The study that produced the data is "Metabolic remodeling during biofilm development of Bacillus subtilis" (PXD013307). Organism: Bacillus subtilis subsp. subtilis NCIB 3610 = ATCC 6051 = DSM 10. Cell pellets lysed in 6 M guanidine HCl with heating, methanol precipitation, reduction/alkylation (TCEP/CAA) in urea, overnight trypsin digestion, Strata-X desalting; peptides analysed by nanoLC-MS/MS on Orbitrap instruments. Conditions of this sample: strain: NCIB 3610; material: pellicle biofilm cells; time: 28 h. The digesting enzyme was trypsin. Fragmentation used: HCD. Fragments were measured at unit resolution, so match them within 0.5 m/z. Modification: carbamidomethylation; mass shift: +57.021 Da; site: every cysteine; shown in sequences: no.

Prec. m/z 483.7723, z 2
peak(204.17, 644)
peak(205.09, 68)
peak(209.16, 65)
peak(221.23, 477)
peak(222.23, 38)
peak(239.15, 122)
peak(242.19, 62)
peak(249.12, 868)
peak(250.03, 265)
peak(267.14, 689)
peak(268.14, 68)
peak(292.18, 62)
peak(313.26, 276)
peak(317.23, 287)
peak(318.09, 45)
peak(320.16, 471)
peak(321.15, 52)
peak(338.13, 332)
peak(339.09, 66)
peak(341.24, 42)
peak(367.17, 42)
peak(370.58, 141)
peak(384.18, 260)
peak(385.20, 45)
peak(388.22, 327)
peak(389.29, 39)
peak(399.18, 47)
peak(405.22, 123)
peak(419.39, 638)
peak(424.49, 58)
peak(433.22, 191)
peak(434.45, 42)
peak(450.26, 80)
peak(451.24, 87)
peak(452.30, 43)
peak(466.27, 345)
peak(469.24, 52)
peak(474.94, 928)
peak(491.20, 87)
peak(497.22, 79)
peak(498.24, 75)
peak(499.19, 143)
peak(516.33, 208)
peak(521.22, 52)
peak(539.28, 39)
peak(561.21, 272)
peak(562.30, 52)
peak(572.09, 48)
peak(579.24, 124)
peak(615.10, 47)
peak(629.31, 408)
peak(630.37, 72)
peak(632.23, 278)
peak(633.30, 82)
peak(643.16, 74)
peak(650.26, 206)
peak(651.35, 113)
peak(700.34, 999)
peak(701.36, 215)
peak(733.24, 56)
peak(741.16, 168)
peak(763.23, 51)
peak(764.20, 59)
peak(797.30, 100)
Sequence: EHALQALGK
ID confidence: 0.99
PTMs: none | Calculated mass: 965.5294 Da | Share of listed intensity explained: 68% | Cleavages seen: 7 of 8 | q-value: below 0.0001 | From protein: Glucose-6-phosphate 3-dehydrogenase (ntdC, O07564) | Position in protein: 75-83 | Organism: Bacillus subtilis | Order not shown by the fragments: G8-K9
Explained peaks: 204.17 [y2] | 317.23 [y3] | 388.22 [y4] | 516.33 [y5] | 629.31 [y6] | 700.34 [y7] | 419.39 [y8++] | 267.14 [b2] | 338.13 [b3] | 451.24 [b4] | 579.24 [b5] | 650.26 [b6] | 249.12 [b2-H2O] | 320.16 [b3-H2O] | 433.22 [b4-H2O] | 561.21 [b5-H2O] | 632.23 [b6-H2O] | 239.15 [a2] | 474.94 [precursor-H2O++] | 389.29 [y4 isotope] | 630.37 [y6 isotope] | 651.35 [b6 isotope] | 701.36 [y7 isotope]